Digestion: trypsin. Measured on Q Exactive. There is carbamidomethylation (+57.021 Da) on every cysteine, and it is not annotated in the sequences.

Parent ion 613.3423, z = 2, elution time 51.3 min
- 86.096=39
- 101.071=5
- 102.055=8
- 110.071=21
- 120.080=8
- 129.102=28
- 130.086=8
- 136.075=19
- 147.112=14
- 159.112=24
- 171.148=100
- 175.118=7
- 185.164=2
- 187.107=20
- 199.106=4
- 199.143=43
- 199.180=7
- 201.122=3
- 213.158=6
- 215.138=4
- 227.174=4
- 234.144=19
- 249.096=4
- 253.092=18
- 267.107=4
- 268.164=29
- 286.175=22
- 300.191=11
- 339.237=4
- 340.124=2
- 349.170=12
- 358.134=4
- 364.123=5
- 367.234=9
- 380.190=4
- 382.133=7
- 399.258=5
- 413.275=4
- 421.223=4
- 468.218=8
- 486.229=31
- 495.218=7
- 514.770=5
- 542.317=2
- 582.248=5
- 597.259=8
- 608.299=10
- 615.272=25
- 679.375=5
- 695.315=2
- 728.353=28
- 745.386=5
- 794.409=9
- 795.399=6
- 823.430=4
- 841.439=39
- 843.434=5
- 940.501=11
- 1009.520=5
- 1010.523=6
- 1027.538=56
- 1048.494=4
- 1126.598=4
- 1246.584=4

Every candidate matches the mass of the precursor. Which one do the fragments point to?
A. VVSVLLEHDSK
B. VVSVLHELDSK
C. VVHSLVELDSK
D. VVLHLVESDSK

A, peptide VVSVLLEHDSK. Count the b and y ions that match: 13 for A, 11 for B, 6 for C and 6 for D.

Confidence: 0.99
Peaks accounted for:
a2: 171.148
y9: 1027.538
b2: 199.143
imm. L/I: 86.096
y7: 841.439
y4: 486.229
b3-H2O: 268.164
y6: 728.353
y1-H2O: 129.102
y5: 615.272
int. VS-CO: 159.112
b3: 286.175
imm. H: 110.071
int. VS: 187.107
y2: 234.144
int. HD: 253.092
y1: 147.112
y3: 349.170
y8: 940.501
int. SVL: 300.191
b4-H2O: 367.234
imm. E: 102.055
y5-H2O: 597.259
y4-H2O: 468.218
y1-NH3: 130.086
int. LEHD: 495.218
int. EHD: 382.133
int. LL-CO: 199.180
int. VL: 213.158
y9-H2O isotope: 1010.523
int. VSVL: 399.258
y9-H2O: 1009.520
int. EHD-H2O: 364.123
y7++: 421.223
y10: 1126.598
int. EH: 267.107
int. LEH: 380.190
int. LL: 227.174
int. SVLL: 413.275
int. EH-H2O: 249.096
y7-H2O: 823.430
int. VL-CO: 185.164
int. HDS: 340.124